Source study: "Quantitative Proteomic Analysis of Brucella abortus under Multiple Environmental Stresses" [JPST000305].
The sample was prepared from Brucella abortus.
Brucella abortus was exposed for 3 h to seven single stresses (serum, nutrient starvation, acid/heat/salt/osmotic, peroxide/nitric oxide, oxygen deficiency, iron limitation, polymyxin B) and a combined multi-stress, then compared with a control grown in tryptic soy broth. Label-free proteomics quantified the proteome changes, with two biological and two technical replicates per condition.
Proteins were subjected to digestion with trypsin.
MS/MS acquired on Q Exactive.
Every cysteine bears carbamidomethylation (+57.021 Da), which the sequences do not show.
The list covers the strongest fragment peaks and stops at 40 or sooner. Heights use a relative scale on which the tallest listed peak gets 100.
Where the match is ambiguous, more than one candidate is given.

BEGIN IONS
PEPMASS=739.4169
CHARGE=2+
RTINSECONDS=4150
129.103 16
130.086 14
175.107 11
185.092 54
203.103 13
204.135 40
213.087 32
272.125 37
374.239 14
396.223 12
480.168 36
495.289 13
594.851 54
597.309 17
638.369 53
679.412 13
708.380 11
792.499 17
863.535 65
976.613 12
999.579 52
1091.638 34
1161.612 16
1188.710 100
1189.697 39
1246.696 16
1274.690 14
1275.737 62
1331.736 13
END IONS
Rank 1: none found
Neutral mass: 1476.819 Da